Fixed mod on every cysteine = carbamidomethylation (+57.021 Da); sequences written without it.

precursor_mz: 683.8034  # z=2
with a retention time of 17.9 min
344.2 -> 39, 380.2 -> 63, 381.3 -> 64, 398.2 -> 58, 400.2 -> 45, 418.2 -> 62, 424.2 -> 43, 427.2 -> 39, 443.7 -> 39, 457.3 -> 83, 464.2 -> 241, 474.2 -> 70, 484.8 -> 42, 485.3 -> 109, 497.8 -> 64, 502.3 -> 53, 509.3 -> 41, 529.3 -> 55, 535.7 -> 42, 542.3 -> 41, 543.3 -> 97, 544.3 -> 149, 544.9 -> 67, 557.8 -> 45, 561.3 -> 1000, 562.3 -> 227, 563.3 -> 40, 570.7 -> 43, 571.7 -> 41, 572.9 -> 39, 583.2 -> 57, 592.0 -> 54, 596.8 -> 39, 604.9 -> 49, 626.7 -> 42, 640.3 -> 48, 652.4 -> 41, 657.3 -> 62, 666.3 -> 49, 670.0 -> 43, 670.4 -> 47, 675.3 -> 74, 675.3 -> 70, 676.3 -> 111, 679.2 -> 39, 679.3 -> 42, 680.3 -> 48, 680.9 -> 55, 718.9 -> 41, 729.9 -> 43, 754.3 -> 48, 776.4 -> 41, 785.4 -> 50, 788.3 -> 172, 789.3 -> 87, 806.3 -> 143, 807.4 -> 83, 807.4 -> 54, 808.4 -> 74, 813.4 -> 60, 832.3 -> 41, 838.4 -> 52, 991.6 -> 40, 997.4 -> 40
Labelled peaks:
b4-H2O: 424.2
y4: 464.2
b5: 529.3
y5-H2O: 543.3
y5-NH3: 544.3
y5: 561.3
y5 isotope: 562.3
b7-H2O: 788.3
b7: 806.3
b7 isotope: 807.4
y7: 838.4
ID: GQQQSYNPPQGY
Confidence: 0.90
Formula: C59H83N17O21
Theoretical neutral mass: 1365.5949 Da
Explained intensity: 45%
Bonds covered: 3 of 11
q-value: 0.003
Protein's organism: Homo sapiens
Neutral mass: 1365.592 Da
Order taken from the database: G1-S5, Y6-N7, P9-Y12

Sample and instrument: The analysed material came from Homo sapiens. Sample details: material: neural retina; clinical group: healthy (no visual impairment). The protease here was chymotrypsin. The instrument in this experiment was timsTOF Pro 2. Fragment tolerance: 0.5 m/z.